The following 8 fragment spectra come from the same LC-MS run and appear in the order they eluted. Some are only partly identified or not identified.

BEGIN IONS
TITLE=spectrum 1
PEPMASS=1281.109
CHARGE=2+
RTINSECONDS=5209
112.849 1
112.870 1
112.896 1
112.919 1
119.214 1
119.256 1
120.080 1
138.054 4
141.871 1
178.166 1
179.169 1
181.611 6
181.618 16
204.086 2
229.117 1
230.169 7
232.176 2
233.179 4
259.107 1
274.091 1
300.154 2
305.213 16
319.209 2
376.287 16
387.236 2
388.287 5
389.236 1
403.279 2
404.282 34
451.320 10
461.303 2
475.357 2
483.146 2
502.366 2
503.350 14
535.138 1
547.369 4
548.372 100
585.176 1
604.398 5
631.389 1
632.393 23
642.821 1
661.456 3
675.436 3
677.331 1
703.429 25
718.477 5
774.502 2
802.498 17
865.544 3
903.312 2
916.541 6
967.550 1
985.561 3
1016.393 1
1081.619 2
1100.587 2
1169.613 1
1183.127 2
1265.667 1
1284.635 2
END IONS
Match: (+304.21)-VVEAVNS(+79.97)DS(+79.97)DSEFGIPK(+304.21) - 95%
Modifications: a TMTpro tag on the N-terminus, phosphorylation on S7, phosphorylation on S9 and a TMTpro tag on K17
Intensity explained: 77%
Protein: DNA topoisomerase 2-beta (TOP2B, Q02880)
Protein positions: 1516-1532
Peaks accounted for: y2 548.372 | b1 404.282 | b4 703.429 | b3 632.393 | b5 802.498 | intact tag 305.213 | a1 376.287 | b2 503.350 | y1 451.320 | b6 916.541 | y4 718.477 | a3 604.398 | y3 661.456 | y5 865.544 | a4 675.436 | b7-H3PO4 985.561 | a5 774.502 | a2 475.357 | b8-H3PO4 1100.587 | int VEA 300.154 | y7 1081.619 | int VE 229.117 | y9-H3PO4 1265.667 | F immonium 120.080

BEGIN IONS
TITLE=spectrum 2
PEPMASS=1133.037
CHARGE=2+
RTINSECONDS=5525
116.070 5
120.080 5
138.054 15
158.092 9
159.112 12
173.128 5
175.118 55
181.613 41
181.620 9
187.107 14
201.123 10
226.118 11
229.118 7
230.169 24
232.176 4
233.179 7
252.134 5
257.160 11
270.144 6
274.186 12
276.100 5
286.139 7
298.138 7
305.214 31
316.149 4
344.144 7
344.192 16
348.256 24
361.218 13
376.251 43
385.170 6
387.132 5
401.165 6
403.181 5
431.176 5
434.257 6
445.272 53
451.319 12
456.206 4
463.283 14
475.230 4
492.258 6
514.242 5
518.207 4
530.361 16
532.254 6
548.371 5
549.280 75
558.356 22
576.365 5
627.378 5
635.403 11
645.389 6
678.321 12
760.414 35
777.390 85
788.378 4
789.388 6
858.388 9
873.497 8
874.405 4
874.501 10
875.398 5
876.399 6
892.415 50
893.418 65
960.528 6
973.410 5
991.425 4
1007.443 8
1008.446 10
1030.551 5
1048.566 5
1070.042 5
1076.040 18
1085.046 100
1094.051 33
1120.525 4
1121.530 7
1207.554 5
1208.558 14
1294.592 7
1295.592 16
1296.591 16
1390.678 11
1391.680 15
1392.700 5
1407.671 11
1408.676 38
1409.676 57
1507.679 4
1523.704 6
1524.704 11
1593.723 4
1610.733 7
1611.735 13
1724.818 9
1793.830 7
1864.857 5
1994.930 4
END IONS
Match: (+304.21)-ASLS(+79.97)DLSSLDDVEGMSVR - 98%
Modifications: a TMTpro tag on the N-terminus and phosphorylation on S4
Intensity explained: 51%
Protein: E3 ubiquitin-protein ligase RNF34 (RNF34, Q969K3)
Protein positions: 253-270
Peaks accounted for: y7 777.390 | y5 549.280 | y1 175.118 | b2-H2O 445.272 | y8 892.415 | b1 376.251 | b5-H3PO4 760.414 | intact tag 305.214 | a1 348.256 | b3-H2O 558.356 | y3-NH3 344.192 | b2 463.283 | int SV 187.107 | y3 361.218 | y2 274.186 | y6 678.321 | int SV-CO 159.112 | y13 1407.671 | y2-NH3 257.160 | int SL 201.123 | y9 M+1 1008.446 | b5 858.388 | y1-NH3 158.092 | b6-H3PO4 873.497 | y9 1007.443 | int VEG 286.139 | int DLS-H2O 298.138 | int LDD 344.144 | y12 1294.592 | int DL 229.118 | b4-H3PO4 645.389 | b7-H3PO4 960.528 | y5-NH3 532.254 | y4 492.258 | int DVEG 401.165 | a3 548.371 | int SL-CO 173.128 | y11 1207.554 | int SLDD 431.176 | int DLSS 403.181 | b3 576.365 | int GMS 276.100 | y10 1120.525 | int DLS 316.149 | y4-NH3 475.230 | y8-H2O 874.405

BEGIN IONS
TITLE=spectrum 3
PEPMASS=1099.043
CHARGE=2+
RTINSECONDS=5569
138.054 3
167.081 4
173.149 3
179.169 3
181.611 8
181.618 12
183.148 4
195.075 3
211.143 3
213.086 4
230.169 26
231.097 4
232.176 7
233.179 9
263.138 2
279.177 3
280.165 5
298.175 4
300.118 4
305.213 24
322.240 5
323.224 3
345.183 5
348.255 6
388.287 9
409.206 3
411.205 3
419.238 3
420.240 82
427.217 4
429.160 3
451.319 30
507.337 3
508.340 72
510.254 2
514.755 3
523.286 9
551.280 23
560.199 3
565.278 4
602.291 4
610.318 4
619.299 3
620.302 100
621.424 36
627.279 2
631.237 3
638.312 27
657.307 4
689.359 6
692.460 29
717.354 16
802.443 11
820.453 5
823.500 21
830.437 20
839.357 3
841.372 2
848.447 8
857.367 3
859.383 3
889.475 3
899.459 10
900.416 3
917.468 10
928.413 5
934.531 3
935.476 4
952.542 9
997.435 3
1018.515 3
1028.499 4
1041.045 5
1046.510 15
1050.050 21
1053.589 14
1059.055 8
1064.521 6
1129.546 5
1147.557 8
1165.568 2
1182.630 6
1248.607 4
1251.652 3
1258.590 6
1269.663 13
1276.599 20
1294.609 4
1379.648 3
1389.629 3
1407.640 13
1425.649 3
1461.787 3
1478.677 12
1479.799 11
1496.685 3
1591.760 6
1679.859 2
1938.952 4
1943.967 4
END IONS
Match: (+304.21)-DMS(+79.97)PLSETEMALGK(+304.21) - 99%
Modifications: a TMTpro tag on the N-terminus, phosphorylation on S3 and a TMTpro tag on K14
Intensity explained: 68%
Protein: Microtubule-associated protein 4 (MAP4, P27816)
Protein positions: 505-518
Peaks accounted for: b3-H3PO4 620.302 | b1 420.240 | y2 508.340 | y3 621.424 | y1 451.319 | y4 692.460 | intact tag 305.213 | b2 551.280 | parent-H3PO4++ 1050.050 | y5 823.500 | b5-H3PO4 830.437 | b9-H3PO4 1276.599 | b4-H3PO4 717.354 | b7-H3PO4 1046.510 | y7 1053.589 | b10-H3PO4 1407.640 | y9 1269.663 | b11-H3PO4 1478.677 | y11 1479.799 | b6-H3PO4 917.468 | a2 523.286 | y6 952.542 | b8-H3PO4 1147.557 | y8 1182.630 | b12-H3PO4 1591.760 | int PLS-H2O 280.165 | b5 928.413 | int PL-CO 183.148 | int PLS 298.175 | int ET 231.097 | int PLSETE 657.307 | int ET-H2O 213.086 | int PLSE 427.217 | y6-H2O 934.531 | a5 900.416 | y11-H2O 1461.787 | b6-H2O 997.435 | int PL 211.143 | y9-H2O 1251.652 | y13-H3PO4 1679.859

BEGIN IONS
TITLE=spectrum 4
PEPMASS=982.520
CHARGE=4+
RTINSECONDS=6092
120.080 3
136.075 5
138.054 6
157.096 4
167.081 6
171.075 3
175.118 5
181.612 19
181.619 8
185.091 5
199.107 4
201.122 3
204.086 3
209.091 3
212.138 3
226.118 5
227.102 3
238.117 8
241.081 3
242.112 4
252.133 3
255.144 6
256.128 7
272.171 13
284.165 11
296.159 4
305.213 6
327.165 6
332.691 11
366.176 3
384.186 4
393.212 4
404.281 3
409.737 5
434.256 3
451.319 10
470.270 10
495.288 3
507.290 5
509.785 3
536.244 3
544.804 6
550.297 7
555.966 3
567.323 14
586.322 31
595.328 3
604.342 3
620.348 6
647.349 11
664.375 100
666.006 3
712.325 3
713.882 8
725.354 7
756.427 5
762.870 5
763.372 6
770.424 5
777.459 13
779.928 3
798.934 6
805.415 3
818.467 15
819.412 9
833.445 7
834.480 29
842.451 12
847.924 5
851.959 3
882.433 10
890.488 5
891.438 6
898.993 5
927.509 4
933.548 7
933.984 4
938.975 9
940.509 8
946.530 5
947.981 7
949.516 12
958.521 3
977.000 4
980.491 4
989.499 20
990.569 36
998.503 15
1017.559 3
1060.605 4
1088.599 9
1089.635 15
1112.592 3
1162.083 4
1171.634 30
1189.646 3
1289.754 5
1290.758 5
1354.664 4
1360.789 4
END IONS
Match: (+304.21)-RLEDQAAT(+79.97)PTGLGSLTPSAAGSTASLVGVGLPPPTPR - 85%; alternatively (+304.21)-RLEDQAATPT(+79.97)GLGSLTPSAAGSTASLVGVGLPPPTPR - 15%
Modifications: a TMTpro tag on the N-terminus and phosphorylation on T8
Intensity explained: 77%
Protein: KN motif and ankyrin repeat domain-containing protein 2 (KANK2, Q63ZY3)
Protein positions: 134-170
Peaks accounted for, assuming the first: y6 664.375 | y10 990.569 | b8-H3PO4++ 586.322 | b8-H3PO4 1171.634 | y8 834.480 | b16-H2O++ 989.499 | b16++ 998.503 | b4 818.467 | y11 1089.635 | y5 567.323 | y7 777.459 | y2 272.171 | b16-H3PO4++ 949.516 | b14-H3PO4++ 842.451 | y6++ 332.691 | y6-NH3 647.349 | y5++ 284.165 | y4 470.270 | b14-H2O++ 882.433 | b12++ 819.412 | b15-H2O++ 938.975 | b7 1088.599 | int PTG-H2O 238.117 | b11-H3PO4++ 713.882 | y5-NH3 550.297 | y9 933.548 | b15++ 947.981 | int PTG 256.128 | b10-H2O++ 725.354 | b14++ 891.438 | b11++ M+1 763.372 | b7++ 544.804 | intact tag 305.213 | b13-H3PO4++ 798.934 | y2-NH3 255.144 | int PS-H2O 167.081 | int PSAA 327.165 | b15-H3PO4++ 898.993 | b13++ 847.924 | b4++ 409.737 | int PS 185.091 | b12-H3PO4++ 770.424 | b11++ 762.870 | y13 M+1 1290.758 | y13 1289.754 | y1 175.118 | b5 946.530 | int PT 199.107 | int PPPT 393.212 | int PSAAG 384.186 | int VG 157.096 | y14 1360.789 | a7 1060.605 | int PPT 296.159 | b25-NH3++ 1354.664 | b20-H3PO4++ 1112.592 | b6 1017.559 | int SL 201.122

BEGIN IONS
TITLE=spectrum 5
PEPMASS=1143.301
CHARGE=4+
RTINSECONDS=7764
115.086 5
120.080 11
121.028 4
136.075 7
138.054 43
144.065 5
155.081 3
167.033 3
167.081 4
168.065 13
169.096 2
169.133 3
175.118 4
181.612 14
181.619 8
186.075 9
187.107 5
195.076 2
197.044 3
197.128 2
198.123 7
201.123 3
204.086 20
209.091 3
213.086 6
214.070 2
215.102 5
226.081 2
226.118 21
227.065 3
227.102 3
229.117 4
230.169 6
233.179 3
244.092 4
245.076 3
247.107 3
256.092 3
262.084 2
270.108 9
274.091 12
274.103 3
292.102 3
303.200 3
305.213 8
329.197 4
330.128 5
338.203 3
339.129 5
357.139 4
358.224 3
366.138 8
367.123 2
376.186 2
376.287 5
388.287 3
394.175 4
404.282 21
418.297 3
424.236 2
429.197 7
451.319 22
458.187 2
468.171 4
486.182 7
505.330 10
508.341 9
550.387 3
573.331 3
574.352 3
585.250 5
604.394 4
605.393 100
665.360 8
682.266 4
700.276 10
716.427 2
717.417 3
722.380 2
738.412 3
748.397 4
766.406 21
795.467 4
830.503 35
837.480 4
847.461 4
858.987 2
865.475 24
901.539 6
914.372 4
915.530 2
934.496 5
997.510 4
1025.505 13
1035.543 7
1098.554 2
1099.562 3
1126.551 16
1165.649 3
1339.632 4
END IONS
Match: (+304.21)-VTC(+57.02)TVC(+57.02)TPDGSEVDVDVVENEDGTFDIFYTAPQPGK(+304.21) - 90%
Modifications: a TMTpro tag on the N-terminus, carbamidomethylation on C3, carbamidomethylation on C6 and a TMTpro tag on K36
Intensity explained: 62%
Protein: Filamin-A (FLNA, P21333)
Protein positions: 1684-1719
Peaks accounted for: y3 605.393 | y5 830.503 | b5 865.475 | y1 451.319 | int PQ 226.118 | b1 404.282 | b4 766.406 | b7 1126.551 | b6 1025.505 | F immonium 120.080 | b2 505.330 | y2 508.341 | int PDG 270.108 | b3 665.360 | intact tag 305.213 | int PDGSE 486.182 | int PQ-CO 198.123 | Y immonium 136.075 | int VDVD 429.197 | int PD 213.086 | y6 901.539 | int VD-CO 187.107 | int VD 215.102 | a1 376.287 | int PDGSEV 585.250 | int DVD 330.128 | a6 997.510 | b4-H2O 748.397 | int EV 229.117 | int EN 244.092 | a5 837.480 | b5-H2O 847.461 | int PDGS 357.139 | int TV 201.123 | a4 738.412 | y3++ 303.200 | int GSE-H2O 256.092 | a7 M+1 1099.562 | int ED-H2O 227.065 | y8 1165.649 | int ED 245.076 | int PG 155.081 | int GSE 274.103 | y4-NH3 716.427 | int FDI 376.186 | int TC(+57.02) 262.084 | a7 1098.554 | int EN-H2O 226.081 | int AP 169.096

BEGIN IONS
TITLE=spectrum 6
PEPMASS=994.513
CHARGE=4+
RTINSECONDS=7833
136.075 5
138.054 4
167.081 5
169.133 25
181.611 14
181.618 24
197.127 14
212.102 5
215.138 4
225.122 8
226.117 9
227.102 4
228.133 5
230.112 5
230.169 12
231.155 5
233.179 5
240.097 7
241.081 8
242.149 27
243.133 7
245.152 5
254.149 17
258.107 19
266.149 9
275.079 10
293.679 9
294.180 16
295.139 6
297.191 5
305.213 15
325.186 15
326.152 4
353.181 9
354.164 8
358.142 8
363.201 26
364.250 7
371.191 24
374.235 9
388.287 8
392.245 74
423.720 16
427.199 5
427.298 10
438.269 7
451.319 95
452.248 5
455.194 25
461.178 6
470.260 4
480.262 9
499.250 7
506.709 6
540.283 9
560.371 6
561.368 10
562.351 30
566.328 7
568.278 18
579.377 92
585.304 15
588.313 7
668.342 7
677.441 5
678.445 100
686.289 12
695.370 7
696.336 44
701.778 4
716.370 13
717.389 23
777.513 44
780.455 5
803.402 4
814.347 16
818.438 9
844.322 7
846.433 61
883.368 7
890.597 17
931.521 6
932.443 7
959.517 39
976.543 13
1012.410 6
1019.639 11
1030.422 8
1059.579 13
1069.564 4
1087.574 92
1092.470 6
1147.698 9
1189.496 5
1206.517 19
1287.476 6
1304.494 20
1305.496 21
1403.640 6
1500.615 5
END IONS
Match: (+304.21)-SPPMELQPPVS(+79.97)PQQSEC(+57.02)NPVGALQELVVQK(+304.21) - 75%; alternatively (+304.21)-SPPMELQPPVSPQQS(+79.97)EC(+57.02)NPVGALQELVVQK(+304.21) - 10%
Protein: RISC-loading complex subunit TARBP2 (TARBP2, Q15633)
Protein positions: 142-171
Peaks accounted for, assuming the first: y3 678.445 | y1 451.319 | b7 1087.574 | y2 579.377 | b1 392.245 | b5 846.433 | int PPMELQ 696.336 | y4 777.513 | b6 959.517 | y2-NH3 562.351 | int LQ 242.149 | int PPME 455.194 | int PV-CO 169.133 | int ELQ 371.191 | b4 717.389 | int QE 258.107 | int PPMEL 568.278 | y5 890.597 | int PVG 254.149 | int PPV 294.180 | int PVGA 325.186 | intact tag 305.213 | int PV 197.127 | a7 1059.579 | int PPVS(+79.97)PQ 686.289 | y6 1019.639 | y2-H2O 561.368 | int C(+57.02)N 275.079 | int QP 226.117 | a5 818.438 | y7 1147.698 | int ELQ-H2O 353.181 | int EL-H2O 225.122 | int PME 358.142 | int PVGAL 438.269 | a1 364.250 | int EL 243.133 | int PVGALQ 566.328 | int QE-H2O 240.097 | a6 931.521 | int PPVS(+79.97) 461.178 | int NP 212.102 | int VQ 228.133 | int QE-CO 230.112 | int EL-CO 215.138 | int PPM 326.152 | b7-H2O 1069.564 | int QELV 470.260

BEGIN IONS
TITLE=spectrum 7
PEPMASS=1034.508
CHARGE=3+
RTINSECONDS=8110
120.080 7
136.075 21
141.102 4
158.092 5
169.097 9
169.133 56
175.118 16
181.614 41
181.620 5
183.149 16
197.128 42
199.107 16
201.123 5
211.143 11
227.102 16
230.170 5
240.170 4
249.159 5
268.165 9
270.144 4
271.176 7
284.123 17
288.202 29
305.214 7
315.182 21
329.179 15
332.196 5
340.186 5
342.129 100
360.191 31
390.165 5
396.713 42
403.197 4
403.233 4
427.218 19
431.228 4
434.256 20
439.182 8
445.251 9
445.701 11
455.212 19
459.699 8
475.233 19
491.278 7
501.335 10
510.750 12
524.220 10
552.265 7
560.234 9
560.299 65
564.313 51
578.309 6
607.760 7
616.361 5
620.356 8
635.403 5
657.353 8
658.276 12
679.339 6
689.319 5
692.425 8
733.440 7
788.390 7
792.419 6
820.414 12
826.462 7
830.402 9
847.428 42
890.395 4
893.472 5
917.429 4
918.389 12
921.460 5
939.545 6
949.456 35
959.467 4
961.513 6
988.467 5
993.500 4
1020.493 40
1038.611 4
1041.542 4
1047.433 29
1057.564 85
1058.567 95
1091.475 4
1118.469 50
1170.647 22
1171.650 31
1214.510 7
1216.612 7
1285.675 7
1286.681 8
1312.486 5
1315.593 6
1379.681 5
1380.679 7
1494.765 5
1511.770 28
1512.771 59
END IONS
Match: (+304.21)-EGS(+79.97)PYEAPVYIPEDIPIPADFELR - 99%
Modifications: a TMTpro tag on the N-terminus and phosphorylation on S3
Intensity explained: 61%
Protein: Histone-lysine N-methyltransferase PRDM16 (PRDM16, Q9HAZ2)
Protein positions: 64-87
Peaks accounted for: int PED 342.129 | y9 M+1 1058.567 | y9 1057.564 | b3-H3PO4 560.299 | y4 564.313 | b7 1118.469 | y7 847.428 | b7-H3PO4 1020.493 | b6-H3PO4 949.456 | int PVY 360.191 | y10 M+1 1171.650 | y2 288.202 | b6 1047.433 | y13 1511.770 | y10 1170.647 | Y immonium 136.075 | b1 434.256 | int IPED 455.212 | int PAD 284.123 | y1 175.118 | b5 918.389 | b5-H3PO4 820.414 | b3 658.276 | y7-NH3 830.402 | int PADFE 560.234 | int APV 268.165 | b4-H3PO4 657.353 | y11 M+1 1286.681 | b10-H3PO4 M+1 1380.679 | y2-NH3 271.176 | F immonium 120.080 | intact tag 305.214 | b2 491.278 | b9-H3PO4 1216.612 | y11 1285.675 | int PEDIP 552.265 | y5 679.339 | b10-H3PO4 1379.681 | y1-NH3 158.092 | int PYE 390.165 | int IPE 340.186 | a5 890.395 | int APVY 431.228

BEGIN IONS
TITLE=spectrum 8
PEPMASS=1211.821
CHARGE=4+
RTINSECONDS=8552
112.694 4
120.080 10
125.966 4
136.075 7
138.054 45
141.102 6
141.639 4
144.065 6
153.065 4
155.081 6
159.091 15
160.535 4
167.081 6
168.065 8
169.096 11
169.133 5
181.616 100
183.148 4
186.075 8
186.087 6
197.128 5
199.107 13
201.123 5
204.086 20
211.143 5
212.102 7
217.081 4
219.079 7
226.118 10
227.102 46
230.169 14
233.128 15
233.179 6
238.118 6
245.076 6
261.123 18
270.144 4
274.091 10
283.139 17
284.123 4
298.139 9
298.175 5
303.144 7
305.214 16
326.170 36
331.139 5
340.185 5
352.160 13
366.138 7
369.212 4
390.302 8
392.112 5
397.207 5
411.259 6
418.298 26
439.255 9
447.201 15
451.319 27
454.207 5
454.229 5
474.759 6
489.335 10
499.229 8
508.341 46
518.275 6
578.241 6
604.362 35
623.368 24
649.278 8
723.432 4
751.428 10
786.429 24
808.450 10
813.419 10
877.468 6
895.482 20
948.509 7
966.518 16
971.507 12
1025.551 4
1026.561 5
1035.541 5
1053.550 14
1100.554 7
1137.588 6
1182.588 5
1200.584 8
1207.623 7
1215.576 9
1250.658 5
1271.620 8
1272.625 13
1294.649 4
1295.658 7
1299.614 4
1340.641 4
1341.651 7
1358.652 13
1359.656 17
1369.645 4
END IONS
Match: (+304.21)-LADFGSASM(+15.99)ASPANSFVGT(+79.97)PYWM(+15.99)APEVILAMDEGQYDGK(+304.21) - 35%; alternatively (+304.21)-LADFGSASM(+15.99)ASPANS(+79.97)FVGTPYWMAPEVILAM(+15.99)DEGQYDGK(+304.21) - 30%; alternatively (+304.21)-LADFGSASM(+15.99)ASPANS(+79.97)FVGTPYWM(+15.99)APEVILAMDEGQYDGK(+304.21) - 20%
Peaks accounted for, assuming the first: y2 508.341 | int PEV 326.170 | b3 604.362 | y1 451.319 | b1 418.298 | y3 623.368 | y4 786.429 | b6 895.482 | int PAN 283.139 | b11 M+1 1359.656 | intact tag 305.214 | b7 966.518 | int PYW 447.201 | W immonium 159.091 | b8 1053.550 | b11 1358.652 | b10 M+1 1272.625 | y6 971.507 | b4 751.428 | F immonium 120.080 | b5 808.450 | b2 489.335 | int APE 298.139 | y8 1215.576 | int PEVI 439.255 | b10 1271.620 | b9 1200.584 | a1 390.302 | Y immonium 136.075 | y7 1100.554 | b11-H2O M+1 1341.651 | b7-H2O 948.509 | b10-CH4SO 1207.623 | b6-H2O 877.468 | b8-H2O 1035.541 | int APEV 397.207 | a8 M+1 1026.561 | a8 1025.551 | b11-CH4SO 1294.649 | a4 723.432 | b11-H2O 1340.641

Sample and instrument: Sample source (organism): Homo sapiens. Experimental condition: strain: RPE1; material: cells; tmt mix: wild type and Cdh1 mutant, barasertib and untreated. Digestion enzyme: trypsin. The peptide ions were fragmented by HCD; the mass spectrometer was Orbitrap Eclipse.